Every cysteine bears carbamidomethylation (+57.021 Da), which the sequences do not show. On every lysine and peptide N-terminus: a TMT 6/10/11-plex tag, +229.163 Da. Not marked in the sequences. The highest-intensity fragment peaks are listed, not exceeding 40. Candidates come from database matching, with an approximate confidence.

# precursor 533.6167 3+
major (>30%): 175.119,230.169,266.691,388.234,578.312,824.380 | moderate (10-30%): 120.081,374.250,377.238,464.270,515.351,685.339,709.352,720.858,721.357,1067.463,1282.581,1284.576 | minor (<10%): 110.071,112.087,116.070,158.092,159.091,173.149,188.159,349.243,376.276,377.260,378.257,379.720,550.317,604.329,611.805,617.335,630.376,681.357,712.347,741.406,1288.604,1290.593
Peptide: FSNMDQDKR
Est. probability: 0.99
Chemical formula: C62[13C]8H113N17[15N]2O21S | Calculated mass: 1597.8288 Da | Protein match: Innexin inx3 (Inx3, Q9VAS7) | Location: 222-230 | Precursor neutral mass: 1597.828 Da
Fragment assignments: {"266.691": "y2++", "230.169": "tag ion", "578.312": "b3", "824.380": "b5", "175.119": "y1", "388.234": "y4++", "1067.463": "b7", "120.081": "imm(F)", "377.238": "b1", "464.270": "b2", "709.352": "b4", "515.351": "y2-NH3", "349.243": "a1", "611.805": "y8++", "681.357": "a4", "550.317": "a3", "112.087": "imm(R-NH3)", "630.376": "y3-NH3", "379.720": "y4-NH3++", "158.092": "y1-NH3"}

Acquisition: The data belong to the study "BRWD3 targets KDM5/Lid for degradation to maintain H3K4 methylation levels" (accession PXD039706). The sample is from Drosophila melanogaster. Conditions of this sample: material: embryos; time: 18-24 h after egg laying; extract: anti-HA immunoprecipitation; mixed conditions: BRWD3-HA IP and Oregon-R control IP, 3 replicates each. Proteolysis: trypsin. The peptide ions were fragmented by HCD; the mass spectrometer was Orbitrap Fusion.